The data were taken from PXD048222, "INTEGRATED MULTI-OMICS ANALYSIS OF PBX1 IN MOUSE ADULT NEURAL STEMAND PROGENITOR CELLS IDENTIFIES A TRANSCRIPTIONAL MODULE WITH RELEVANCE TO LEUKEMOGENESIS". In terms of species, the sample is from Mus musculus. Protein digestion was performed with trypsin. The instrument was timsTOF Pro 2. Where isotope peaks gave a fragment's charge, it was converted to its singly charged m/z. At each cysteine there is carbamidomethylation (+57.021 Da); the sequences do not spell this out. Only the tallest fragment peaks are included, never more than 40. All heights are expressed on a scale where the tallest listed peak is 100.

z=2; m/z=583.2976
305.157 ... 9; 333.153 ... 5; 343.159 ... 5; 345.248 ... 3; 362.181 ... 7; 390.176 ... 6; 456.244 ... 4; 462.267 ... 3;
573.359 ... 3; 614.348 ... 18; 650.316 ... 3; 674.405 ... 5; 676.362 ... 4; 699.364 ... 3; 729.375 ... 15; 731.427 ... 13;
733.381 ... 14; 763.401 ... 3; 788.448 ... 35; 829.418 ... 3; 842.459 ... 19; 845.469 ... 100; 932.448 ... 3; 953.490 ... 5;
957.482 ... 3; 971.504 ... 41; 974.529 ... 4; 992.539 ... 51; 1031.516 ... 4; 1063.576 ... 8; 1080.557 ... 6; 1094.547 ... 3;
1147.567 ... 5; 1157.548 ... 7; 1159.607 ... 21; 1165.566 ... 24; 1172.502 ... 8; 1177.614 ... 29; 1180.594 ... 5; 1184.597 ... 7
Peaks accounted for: 462.267 = y4+, 676.362 = y6+ +DV, 733.381 = y7+ +G, 1094.547 = y10+ +TM[Oxidation]L
Suggested sequence: ATM[Oxidation]LGDVSSLR (prob. 90%)
Modifications: oxidation on M3
Calculated mass: 1164.5809 Da
Share of listed intensity explained: 5%
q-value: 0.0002
Protein match: Centrosomal protein of 135 kDa (Cep135, Q6P5D4)
Residues: 968-978
Neutral mass: 1164.581 Da
Residues whose order the peaks leave open: T2-L4, D6-V7, S8-R11